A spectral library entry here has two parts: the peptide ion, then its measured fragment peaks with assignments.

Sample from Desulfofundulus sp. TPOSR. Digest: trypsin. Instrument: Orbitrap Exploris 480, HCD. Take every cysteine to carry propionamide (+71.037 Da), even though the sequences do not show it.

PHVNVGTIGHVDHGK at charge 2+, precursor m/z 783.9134
110.072 : 102 = imm H, 166.063 : 190
182.423 : 87, 235.120 : 999 = b(2)
237.136 : 89 = int HV, 261.692 : 78
295.279 : 79, 334.189 : 252 = b(3)
341.196 : 216 = y(3), 343.235 : 116
448.232 : 136 = b(4), 539.313 : 93
547.303 : 249 = b(5), 666.857 : 83 = y(13) 2+
735.392 : 278 = y(14) 2+, 740.873 : 112
749.368 : 235 = y(7), 774.907 : 247 = prec-H2O 2+
775.406 : 294 = prec-NH3 2+, 1020.532 : 377 = y(10)
1021.523 : 223, 1101.191 : 82
1120.617 : 107, 1226.639 : 167 = b(12)
1233.645 : 383 = y(12), 1234.623 : 135
1332.708 : 449 = y(13)
ID confidence: 99%